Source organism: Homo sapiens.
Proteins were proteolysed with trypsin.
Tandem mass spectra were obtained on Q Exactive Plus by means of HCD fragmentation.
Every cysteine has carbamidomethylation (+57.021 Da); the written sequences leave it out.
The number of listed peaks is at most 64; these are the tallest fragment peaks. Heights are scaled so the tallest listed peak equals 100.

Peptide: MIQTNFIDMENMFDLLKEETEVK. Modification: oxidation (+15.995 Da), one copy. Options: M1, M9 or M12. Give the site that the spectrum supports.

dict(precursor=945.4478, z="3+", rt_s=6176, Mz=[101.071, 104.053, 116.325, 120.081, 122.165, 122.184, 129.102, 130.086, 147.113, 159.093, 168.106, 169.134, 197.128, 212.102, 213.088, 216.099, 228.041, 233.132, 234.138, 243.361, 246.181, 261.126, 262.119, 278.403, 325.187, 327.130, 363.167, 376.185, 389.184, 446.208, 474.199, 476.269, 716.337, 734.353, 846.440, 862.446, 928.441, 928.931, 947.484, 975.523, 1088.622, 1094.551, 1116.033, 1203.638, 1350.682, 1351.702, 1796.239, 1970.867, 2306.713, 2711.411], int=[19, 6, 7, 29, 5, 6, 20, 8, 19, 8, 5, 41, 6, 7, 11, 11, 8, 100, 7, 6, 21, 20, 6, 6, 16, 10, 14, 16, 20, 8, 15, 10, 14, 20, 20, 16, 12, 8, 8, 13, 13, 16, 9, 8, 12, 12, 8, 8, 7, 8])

For b2 at 261.126, b3 at 389.184 and y15^2 at 928.441, M1 gives a match and placement on M9 gives none. Checked against b2 at 261.126, b3 at 389.184 and y15^2 at 928.441: M1 fits, no fit for M12. M1 is the modified position, so the peptide reads M[+15.9949]IQTNFIDMENMFDLLKEETEVK.

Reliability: 99%
Marked peaks: y1 = 147.11, y2 = 246.18, y4 = 476.27, y6 = 734.35, y7 = 862.45, y8 = 975.52, y9 = 1088.62, y10 = 1203.64, y15^2 = 928.44, y18^2 = 1116.03, b2 = 261.13, b3 = 389.18, y1-H2O = 129.10, y1-NH3 = 130.09, y6-H2O = 716.34, b2-CH4SO = 197.13, b3-CH4SO = 325.19, a2 = 233.13, int TN = 216.10, int NF = 262.12, int TNF = 363.17, int FID = 376.19, imm. Q = 101.07, imm. M = 104.05, imm. F = 120.08